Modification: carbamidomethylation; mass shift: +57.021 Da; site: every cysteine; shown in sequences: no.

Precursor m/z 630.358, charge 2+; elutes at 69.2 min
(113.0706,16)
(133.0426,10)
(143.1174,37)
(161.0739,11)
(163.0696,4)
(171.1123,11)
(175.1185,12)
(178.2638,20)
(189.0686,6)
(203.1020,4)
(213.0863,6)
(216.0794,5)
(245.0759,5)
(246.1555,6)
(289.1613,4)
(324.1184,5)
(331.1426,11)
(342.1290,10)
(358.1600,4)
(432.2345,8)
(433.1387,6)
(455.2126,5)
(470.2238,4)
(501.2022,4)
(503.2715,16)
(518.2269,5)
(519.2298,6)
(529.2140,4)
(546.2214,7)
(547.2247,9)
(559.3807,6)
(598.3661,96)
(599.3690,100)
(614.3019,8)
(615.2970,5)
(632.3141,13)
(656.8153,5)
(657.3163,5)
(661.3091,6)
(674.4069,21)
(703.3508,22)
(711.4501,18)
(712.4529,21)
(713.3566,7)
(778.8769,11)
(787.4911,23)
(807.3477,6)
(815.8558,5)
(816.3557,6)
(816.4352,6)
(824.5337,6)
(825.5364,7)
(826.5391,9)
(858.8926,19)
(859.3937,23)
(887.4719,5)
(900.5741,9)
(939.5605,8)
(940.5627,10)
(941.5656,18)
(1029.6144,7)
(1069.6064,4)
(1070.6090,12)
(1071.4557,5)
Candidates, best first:
1. ETELLDLSLVK: 0.90
Modifications: none; Theoretical neutral mass: 1258.7020 Da; Intensity explained: 11%; Bond coverage: 5 of 10; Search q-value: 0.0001; Observed mass: 1258.701 Da
Peaks accounted for: 203.1020 is a2+, 213.0863 is b2-H2O+, 342.1290 is b3-H2O+, 455.2126 is b4-H2O+, 559.3807 is y5+, 674.4069 is y6+, 787.4911 is y7+, 900.5741 is y8+, 1029.6144 is y9+
Probably mixed in: GMEDLIPLVNR/2 at m/z 628.84, with 175.1185 is y1+, 189.0686 is b2+, 289.1613 is y2+, 433.1387 is b4+, 546.2214 is b5+, 598.3661 is y5+, 711.4501 is y6+, 824.5337 is y7+, 939.5605 is y8+

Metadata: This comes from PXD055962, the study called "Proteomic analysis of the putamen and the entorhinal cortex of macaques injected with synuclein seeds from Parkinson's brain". Experimental condition: organism: Papio (baboon). The enzyme used for digestion was trypsin. Tandem mass spectra were obtained on Orbitrap Fusion Lumos by means of HCD fragmentation.